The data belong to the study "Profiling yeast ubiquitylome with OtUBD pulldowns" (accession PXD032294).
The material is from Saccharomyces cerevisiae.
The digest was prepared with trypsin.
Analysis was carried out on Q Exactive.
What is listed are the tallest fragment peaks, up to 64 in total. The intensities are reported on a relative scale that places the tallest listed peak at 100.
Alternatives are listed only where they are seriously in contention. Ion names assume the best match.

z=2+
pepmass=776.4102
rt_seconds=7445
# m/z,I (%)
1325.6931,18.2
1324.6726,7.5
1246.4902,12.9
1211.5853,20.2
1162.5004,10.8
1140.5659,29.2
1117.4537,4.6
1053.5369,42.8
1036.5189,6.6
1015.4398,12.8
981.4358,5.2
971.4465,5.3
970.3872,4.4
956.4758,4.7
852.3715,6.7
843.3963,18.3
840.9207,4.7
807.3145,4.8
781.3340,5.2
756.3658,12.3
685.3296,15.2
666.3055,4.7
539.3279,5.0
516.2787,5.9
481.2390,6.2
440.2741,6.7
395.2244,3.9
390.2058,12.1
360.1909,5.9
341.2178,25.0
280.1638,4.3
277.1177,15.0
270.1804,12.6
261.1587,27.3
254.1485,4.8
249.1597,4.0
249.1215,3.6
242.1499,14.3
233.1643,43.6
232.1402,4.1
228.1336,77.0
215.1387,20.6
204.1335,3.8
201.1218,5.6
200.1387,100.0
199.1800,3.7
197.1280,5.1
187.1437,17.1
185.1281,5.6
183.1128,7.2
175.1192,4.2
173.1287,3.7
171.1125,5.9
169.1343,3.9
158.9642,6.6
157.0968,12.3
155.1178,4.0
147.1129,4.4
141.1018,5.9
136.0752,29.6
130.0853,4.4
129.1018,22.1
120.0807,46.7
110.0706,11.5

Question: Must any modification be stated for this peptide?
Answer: No reportable modification.

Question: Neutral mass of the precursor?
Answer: That works out to 1550.806 Da: (m/z − 1.00728) × 2.

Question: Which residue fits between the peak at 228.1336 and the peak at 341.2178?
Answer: The spacing of 113.0842 matches leucine or isoleucine (L/I), whose residue mass is 113.0841.

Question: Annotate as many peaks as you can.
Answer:
200.14	a2
228.13	b2
120.08	immonium F
1053.54	y10
136.08	immonium Y
1140.57	y11
341.22	b3
129.10	y1-18
843.40	y8
685.33	y6
756.37	y7
183.11	internal-LS-18
481.24	y4
185.13	internal-IA
201.12	internal-LS
956.48	y9
147.11	y1
130.09	y1-17
395.22	b4-17
204.13	y2
173.13	internal-LS-28

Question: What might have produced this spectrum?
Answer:
* NIIASPLSAGFNYGK - 99%

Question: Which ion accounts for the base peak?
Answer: The peak at m/z 200.1387 belongs to a2, i.e. the first 2 residues (NI), charge 1+, minus CO.

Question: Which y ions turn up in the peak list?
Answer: y1, y2, y4, y6, y7, y8, y9, y10 and y11.

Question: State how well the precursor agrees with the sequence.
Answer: The calculated value is m/z 776.4119, and the resulting error is -2.2 ppm.

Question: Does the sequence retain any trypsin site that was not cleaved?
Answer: It has none.